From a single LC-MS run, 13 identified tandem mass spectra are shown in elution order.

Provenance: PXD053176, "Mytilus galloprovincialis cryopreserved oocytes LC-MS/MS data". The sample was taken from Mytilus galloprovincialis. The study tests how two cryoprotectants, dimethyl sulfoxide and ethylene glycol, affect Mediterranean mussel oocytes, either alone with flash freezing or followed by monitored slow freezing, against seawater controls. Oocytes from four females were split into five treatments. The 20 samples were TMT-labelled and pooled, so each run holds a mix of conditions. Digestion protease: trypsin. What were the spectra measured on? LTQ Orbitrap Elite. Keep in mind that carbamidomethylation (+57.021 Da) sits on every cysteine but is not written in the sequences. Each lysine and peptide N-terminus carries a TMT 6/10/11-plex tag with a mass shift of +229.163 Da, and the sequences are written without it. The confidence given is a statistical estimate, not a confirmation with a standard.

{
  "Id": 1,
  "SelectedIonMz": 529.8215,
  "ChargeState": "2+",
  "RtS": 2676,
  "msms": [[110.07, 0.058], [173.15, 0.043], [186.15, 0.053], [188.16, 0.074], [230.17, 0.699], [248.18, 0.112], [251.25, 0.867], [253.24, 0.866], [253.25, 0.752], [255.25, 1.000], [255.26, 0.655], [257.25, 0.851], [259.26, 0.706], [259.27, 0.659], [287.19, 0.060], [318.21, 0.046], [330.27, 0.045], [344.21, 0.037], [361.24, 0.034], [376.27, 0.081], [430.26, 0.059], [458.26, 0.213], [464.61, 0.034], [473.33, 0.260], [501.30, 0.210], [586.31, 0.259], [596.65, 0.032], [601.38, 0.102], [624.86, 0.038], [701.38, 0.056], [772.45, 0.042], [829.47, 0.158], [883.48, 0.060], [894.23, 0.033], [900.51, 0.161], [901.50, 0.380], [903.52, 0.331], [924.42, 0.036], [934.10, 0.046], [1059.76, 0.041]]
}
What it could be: {"GGNAGPK": 0.90}
Modified residues: only the fixed ones; Chemical formula: C40[13C]8H81N11[15N]2O13; Precursor error: -0.1 ppm; Residues the ladder does not order: A4-G5
Ion assignments:
ion	m/z
cleaved tag	230.17
b1	287.19
b2	344.21
y1	376.27
a3	430.26
b3	458.26
y2	473.33
b5	586.31
y4	601.38
y6	772.45

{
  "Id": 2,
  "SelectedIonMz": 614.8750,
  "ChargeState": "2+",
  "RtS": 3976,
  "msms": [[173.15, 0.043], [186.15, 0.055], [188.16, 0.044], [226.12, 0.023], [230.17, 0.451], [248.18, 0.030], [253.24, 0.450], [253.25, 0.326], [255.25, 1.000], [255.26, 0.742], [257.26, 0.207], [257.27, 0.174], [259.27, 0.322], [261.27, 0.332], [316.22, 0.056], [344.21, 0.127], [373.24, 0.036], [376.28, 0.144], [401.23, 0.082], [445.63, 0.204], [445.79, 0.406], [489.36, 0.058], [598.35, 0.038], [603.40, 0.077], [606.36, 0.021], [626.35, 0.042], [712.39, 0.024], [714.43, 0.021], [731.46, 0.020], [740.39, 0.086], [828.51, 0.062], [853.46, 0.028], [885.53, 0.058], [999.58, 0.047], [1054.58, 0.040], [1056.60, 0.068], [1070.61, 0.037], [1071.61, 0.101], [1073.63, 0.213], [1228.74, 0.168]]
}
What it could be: {"NGPQNLK": 0.90}
Modified residues: only the fixed ones; Chemical formula: C48[13C]8H95N13[15N]2O15; Precursor error: +1.1 ppm; Residues the ladder does not order: none
Ion assignments:
ion	m/z
cleaved tag	230.17
a1	316.22
b1	344.21
a2	373.24
y1	376.28
b2	401.23
y2	489.36
a4	598.35
y3	603.40
parent-NH3++	606.36
b4	626.35
a5	712.39
y4-NH3	714.43
y4	731.46
b5	740.39
y5	828.51
b6	853.46
y6	885.53
parent	1228.74

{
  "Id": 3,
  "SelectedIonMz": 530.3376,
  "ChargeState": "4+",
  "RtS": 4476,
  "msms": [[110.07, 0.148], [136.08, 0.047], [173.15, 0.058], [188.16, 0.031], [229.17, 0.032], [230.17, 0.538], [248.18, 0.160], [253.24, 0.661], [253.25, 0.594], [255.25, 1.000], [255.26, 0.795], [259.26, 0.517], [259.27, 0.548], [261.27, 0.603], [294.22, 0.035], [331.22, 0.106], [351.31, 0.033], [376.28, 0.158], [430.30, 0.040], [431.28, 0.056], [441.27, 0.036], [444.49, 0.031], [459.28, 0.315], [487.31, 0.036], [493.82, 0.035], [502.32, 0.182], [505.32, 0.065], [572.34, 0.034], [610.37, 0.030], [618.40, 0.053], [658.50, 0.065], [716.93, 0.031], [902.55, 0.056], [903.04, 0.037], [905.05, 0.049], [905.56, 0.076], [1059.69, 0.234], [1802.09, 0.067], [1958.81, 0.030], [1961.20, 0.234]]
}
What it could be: {"KVAEQEKLEK": 0.90}
Modified residues: only the fixed ones; Chemical formula: C84[13C]16H172N18[15N]4O26; Precursor error: -0.9 ppm; Residues the ladder does not order: A3-E6
Ion assignments:
ion	m/z
cleaved tag	230.17
b1++	294.22
y1	376.28
y2-H2O	487.31
y2	505.32
b6++	572.34
y3	618.40
a2	658.50
y8++	716.93

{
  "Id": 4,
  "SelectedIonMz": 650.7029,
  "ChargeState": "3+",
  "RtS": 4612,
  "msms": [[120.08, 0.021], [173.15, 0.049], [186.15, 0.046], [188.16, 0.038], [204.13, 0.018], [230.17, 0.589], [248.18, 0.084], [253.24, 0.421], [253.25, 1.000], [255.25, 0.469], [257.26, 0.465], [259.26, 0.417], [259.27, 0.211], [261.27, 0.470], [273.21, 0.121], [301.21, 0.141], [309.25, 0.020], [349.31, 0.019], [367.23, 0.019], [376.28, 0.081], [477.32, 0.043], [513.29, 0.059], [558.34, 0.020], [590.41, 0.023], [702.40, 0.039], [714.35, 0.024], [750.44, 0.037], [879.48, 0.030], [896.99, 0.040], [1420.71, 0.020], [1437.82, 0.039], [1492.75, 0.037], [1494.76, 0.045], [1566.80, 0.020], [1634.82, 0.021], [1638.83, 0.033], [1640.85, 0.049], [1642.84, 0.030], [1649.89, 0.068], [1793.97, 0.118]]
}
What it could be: {"APDNSKECLTK": 0.90}
Modified residues: only the fixed ones; Chemical formula: C75[13C]12H147N18[15N]3O26S; Precursor error: +0.4 ppm; Residues the ladder does not order: P2-D3, N4-K6
Ion assignments:
ion	m/z
cleaved tag	230.17
a1	273.21
b1	301.21
y1	376.28
y2	477.32
b3	513.29
y3	590.41
y4	750.44
y5	879.48
y8	1437.82
y10	1649.89

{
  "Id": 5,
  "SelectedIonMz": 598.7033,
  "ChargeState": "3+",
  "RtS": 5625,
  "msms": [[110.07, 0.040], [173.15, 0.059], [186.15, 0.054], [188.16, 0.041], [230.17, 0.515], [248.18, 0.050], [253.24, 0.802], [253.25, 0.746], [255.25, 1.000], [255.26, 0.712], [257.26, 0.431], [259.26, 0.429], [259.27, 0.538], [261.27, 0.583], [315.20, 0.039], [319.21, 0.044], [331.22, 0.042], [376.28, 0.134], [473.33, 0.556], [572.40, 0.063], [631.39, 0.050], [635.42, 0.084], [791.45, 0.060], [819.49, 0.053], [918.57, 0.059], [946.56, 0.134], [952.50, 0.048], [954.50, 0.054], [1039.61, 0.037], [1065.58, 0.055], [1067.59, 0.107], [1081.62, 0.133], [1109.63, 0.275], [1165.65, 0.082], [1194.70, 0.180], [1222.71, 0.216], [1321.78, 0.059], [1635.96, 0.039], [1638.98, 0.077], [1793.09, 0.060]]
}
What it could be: {"TEKEYLVPK": 0.99}
Modified residues: only the fixed ones; Chemical formula: C75[13C]12H143N14[15N]3O22; Precursor error: -1.5 ppm; Residues the ladder does not order: E2-E4
Ion assignments:
ion	m/z
cleaved tag	230.17
b1	331.22
y1	376.28
y2	473.33
y3	572.40
a4	918.57
b4	946.56
b5	1109.63
b6	1222.71
b7	1321.78

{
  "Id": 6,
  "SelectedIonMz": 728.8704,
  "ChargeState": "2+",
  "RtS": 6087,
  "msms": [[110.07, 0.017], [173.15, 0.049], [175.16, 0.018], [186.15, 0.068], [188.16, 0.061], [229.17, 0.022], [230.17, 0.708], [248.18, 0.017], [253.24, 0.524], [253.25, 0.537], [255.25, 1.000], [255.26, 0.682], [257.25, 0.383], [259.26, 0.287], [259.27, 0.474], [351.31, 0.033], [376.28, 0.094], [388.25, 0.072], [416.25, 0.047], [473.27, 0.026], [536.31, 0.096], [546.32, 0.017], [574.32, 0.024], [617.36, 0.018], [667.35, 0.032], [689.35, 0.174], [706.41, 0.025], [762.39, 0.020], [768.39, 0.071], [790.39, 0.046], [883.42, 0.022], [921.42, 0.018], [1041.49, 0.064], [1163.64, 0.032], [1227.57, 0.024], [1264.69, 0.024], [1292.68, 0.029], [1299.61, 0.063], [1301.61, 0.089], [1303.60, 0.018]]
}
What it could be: {"WGTDTMCK": 0.90}
Modified residues: only the fixed ones; Chemical formula: C57[13C]8H103N13[15N]2O18S2; Precursor error: +0.4 ppm; Residues the ladder does not order: none
Ion assignments:
ion	m/z
cleaved tag	230.17
y1	376.28
a1	388.25
b1	416.25
b2	473.27
y2	536.31
a3	546.32
b3	574.32
y3	667.35
b4	689.35
y4	768.39
b5	790.39
y5	883.42
y7	1041.49

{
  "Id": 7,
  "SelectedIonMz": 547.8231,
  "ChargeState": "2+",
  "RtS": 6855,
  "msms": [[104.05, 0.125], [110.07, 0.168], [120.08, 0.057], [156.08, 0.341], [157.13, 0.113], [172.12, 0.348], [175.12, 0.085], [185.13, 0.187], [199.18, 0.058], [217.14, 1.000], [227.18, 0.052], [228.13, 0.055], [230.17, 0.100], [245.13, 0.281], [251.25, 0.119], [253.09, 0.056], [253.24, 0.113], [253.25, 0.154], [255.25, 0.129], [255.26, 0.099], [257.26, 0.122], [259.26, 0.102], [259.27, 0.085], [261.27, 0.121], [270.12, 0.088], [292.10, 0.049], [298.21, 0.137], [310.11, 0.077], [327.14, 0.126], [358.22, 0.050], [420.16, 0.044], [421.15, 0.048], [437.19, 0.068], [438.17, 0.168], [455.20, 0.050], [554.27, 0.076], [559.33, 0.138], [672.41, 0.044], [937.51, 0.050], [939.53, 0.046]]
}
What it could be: {"SLEITFR": 0.90}
Modified residues: only the fixed ones; Chemical formula: C47[13C]4H84N11[15N]O14; Precursor error: -1.6 ppm; Residues the ladder does not order: S1-E3, T5-F6
Ion assignments:
ion	m/z
imm. F	120.08
y1	175.12
cleaved tag	230.17
b3	559.33
b4	672.41

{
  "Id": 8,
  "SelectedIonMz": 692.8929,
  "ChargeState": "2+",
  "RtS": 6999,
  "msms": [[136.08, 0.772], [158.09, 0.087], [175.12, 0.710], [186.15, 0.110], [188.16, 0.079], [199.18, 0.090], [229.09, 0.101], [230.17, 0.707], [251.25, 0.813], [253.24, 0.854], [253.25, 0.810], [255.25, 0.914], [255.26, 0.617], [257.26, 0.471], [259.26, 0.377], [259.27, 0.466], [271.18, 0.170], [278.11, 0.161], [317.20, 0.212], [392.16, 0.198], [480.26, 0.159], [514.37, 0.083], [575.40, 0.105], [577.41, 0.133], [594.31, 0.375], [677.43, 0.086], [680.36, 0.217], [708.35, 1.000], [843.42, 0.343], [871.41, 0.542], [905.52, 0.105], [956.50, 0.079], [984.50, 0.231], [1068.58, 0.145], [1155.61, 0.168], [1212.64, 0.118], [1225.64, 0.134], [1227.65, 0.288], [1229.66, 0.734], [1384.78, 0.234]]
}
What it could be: {"SYNNYLIIR": 0.99}
Modified residues: only the fixed ones; Chemical formula: C61[13C]4H102N15[15N]O17; Precursor error: -0.1 ppm; Residues the ladder does not order: none
Ion assignments:
ion	m/z
imm. Y	136.08
y1-NH3	158.09
y1	175.12
cleaved tag	230.17
y2-NH3	271.18
b1	317.20
internal YNN	392.16
b2	480.26
y4	514.37
b3	594.31
y5	677.43
a4	680.36
b4	708.35
a5	843.42
b5	871.41
y7	905.52
a6	956.50
b6	984.50
y8	1068.58
parent	1384.78

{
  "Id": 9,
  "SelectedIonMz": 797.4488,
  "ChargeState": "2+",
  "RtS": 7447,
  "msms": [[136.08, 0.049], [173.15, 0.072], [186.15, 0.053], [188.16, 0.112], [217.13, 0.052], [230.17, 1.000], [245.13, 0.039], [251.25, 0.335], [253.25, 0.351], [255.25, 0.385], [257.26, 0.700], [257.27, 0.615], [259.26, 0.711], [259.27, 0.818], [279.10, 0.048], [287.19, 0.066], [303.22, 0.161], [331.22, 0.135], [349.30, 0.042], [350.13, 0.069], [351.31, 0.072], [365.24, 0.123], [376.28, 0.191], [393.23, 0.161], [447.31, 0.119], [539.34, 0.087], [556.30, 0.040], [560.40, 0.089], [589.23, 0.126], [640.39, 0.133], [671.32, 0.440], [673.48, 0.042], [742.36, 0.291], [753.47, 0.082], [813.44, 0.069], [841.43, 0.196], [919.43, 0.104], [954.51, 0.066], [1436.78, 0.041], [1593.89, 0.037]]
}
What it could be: {"YYDAVITYK": 0.99}
Modified residues: only the fixed ones; Chemical formula: C71[13C]8H118N12[15N]2O20; Precursor error: -1.6 ppm; Residues the ladder does not order: none
Ion assignments:
ion	m/z
imm. Y	136.08
cleaved tag	230.17
internal YDA	350.13
a1	365.24
y1	376.28
b1	393.23
y2	539.34
b2	556.30
y3	640.39
b3	671.32
b4	742.36
y4	753.47
a5	813.44
b5	841.43
b6	954.51
parent	1593.89

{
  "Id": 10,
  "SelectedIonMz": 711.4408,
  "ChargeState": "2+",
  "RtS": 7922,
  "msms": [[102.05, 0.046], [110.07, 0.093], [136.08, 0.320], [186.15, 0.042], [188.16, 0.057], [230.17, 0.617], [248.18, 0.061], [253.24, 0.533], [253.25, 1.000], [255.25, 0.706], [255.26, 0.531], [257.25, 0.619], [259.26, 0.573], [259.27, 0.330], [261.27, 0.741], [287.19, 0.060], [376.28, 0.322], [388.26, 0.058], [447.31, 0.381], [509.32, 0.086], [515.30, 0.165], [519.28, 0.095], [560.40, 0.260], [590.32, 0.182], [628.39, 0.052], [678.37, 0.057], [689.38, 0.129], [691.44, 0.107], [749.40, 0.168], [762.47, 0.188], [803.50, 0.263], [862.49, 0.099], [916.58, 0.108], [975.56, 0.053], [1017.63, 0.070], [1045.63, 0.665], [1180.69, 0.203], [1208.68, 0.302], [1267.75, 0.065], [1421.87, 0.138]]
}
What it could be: {"GLDYALIAK": 0.99}
Modified residues: only the fixed ones; Chemical formula: C61[13C]8H114N12[15N]2O17; Precursor error: -1.8 ppm; Residues the ladder does not order: L2-D3
Ion assignments:
ion	m/z
imm. Y	136.08
cleaved tag	230.17
b1	287.19
y1	376.28
y2	447.31
b3	515.30
y3	560.40
b4	678.37
b5	749.40
b6	862.49
parent	1421.87
Probably co-isolated: KSEIEYYAMLAK/3 at m/z 711.75, with y4 691.44, y5 762.47, b3 803.50, b4 916.58, b5 1045.63

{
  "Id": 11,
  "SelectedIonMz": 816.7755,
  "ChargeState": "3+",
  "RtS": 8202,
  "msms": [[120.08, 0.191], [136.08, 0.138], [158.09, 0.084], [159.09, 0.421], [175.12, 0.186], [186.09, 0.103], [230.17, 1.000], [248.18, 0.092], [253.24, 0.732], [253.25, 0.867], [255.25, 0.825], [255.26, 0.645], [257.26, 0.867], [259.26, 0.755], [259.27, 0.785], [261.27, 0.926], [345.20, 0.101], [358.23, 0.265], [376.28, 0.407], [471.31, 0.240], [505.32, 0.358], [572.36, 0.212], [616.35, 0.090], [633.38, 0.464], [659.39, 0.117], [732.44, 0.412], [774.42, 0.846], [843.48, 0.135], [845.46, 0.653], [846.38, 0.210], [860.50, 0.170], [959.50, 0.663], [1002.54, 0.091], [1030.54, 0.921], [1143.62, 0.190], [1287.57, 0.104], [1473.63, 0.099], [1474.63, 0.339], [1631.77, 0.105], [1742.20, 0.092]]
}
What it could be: {"QITSDANALATSWQVQEK": 0.99}
Modified residues: only the fixed ones; Chemical formula: C101[13C]8H176N26[15N]2O35; Precursor error: -0.6 ppm; Residues the ladder does not order: A10-W13
Ion assignments:
ion	m/z
internal AN-CO	158.09
imm. W	159.09
internal AN	186.09
cleaved tag	230.17
b1	358.23
y1	376.28
b2	471.31
y2	505.32
b3	572.36
y3-NH3	616.35
y3	633.38
b4	659.39
y4	732.44
b5	774.42
y5-NH3	843.48
b6	845.46
y5	860.50
b7	959.50
a8	1002.54
b8	1030.54
b9	1143.62

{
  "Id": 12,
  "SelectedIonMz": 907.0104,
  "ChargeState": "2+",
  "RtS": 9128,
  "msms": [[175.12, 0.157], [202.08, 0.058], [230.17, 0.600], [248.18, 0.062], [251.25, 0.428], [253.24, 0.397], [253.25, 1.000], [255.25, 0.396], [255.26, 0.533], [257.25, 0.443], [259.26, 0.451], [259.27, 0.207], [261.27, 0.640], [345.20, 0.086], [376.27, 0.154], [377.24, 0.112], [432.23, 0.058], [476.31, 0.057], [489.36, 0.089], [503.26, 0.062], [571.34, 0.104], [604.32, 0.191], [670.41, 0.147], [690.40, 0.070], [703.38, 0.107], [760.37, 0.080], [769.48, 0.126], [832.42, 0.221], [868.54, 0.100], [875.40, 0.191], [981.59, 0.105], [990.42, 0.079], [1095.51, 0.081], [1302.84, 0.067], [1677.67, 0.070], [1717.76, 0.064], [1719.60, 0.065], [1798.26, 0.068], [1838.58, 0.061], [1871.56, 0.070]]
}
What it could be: {"DSATVEPFFTLK": 0.90}
Modified residues: only the fixed ones; Chemical formula: C79[13C]8H135N15[15N]2O24; Precursor error: -0.7 ppm; Residues the ladder does not order: P7-T10
Ion assignments:
ion	m/z
cleaved tag	230.17
b1	345.20
y1	376.27
b2	432.23
y2	489.36
b3	503.26
b4	604.32
b5	703.38
b6	832.42
y6	981.59

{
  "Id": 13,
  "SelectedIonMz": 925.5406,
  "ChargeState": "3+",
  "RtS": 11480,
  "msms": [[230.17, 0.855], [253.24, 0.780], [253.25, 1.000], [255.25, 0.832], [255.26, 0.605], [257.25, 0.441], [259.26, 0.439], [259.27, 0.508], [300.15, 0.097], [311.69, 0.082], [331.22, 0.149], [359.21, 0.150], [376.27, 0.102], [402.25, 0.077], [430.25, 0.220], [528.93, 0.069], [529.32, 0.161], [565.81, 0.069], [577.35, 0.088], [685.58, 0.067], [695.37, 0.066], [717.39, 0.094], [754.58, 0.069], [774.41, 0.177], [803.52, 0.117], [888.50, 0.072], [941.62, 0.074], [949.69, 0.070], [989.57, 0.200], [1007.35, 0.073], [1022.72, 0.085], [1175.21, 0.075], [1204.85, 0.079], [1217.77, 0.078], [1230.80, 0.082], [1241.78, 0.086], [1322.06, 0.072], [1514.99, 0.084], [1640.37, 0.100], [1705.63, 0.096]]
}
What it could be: {"EAVTSGLEIGKEIGELLSNK": 0.90}
Modified residues: only the fixed ones; Chemical formula: C114[13C]12H215N26[15N]3O39; Precursor error: -1.7 ppm; Residues the ladder does not order: T4-S5, L7-I13, G14-E15, S18-N19
Ion assignments:
ion	m/z
cleaved tag	230.17
a1	331.22
b1	359.21
y1	376.27
a2	402.25
b2	430.25
b3	529.32
y3	577.35
b5	717.39
b6	774.41
y5	803.52
y7	989.57